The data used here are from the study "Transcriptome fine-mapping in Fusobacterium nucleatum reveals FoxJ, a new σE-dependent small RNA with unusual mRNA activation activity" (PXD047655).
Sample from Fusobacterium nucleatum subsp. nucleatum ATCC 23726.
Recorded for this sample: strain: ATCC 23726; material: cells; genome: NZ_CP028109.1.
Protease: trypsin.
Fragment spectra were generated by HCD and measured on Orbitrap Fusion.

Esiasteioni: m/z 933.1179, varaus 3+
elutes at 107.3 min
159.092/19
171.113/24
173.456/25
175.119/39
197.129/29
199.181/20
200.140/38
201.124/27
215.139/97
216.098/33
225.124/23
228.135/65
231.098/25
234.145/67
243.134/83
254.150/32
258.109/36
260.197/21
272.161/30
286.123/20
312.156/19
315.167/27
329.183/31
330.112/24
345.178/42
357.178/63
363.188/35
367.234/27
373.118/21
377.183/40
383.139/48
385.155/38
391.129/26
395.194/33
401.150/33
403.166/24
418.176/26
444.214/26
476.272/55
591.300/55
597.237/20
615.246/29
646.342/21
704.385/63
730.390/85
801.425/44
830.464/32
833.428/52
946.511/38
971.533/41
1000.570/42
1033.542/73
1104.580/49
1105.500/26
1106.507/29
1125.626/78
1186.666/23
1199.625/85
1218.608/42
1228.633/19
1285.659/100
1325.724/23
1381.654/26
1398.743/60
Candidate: ELC(+57.02)TELTNLYNNNNASLELDLESK
Est. probability: 90%
PTMs: carbamidomethylation on C3; Error: +7.0 ppm; Cleavages seen: 11 of 23; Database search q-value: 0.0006; Observed mass: 2796.332 Da; Stretches of unproven order: E1-L2, T4-N14, S23-K24
Peak identities:
m/z 215.139: a2
m/z 225.124: b2-H2O
m/z 234.145: y2
m/z 243.134: b2
m/z 254.150: internal ASL-H2O
m/z 272.161: internal ASL
m/z 329.183: internal LTN
m/z 345.178: y3-H2O
m/z 363.188: y3
m/z 373.118: internal C(+57.02)TE-H2O
m/z 385.155: b3-H2O
m/z 391.129: internal C(+57.02)TE
m/z 403.166: b3
m/z 476.272: y4
m/z 591.300: y5
m/z 615.246: b5-H2O
m/z 704.385: y6
m/z 833.428: y7
m/z 946.511: y8
m/z 1033.542: y9
m/z 1104.580: y10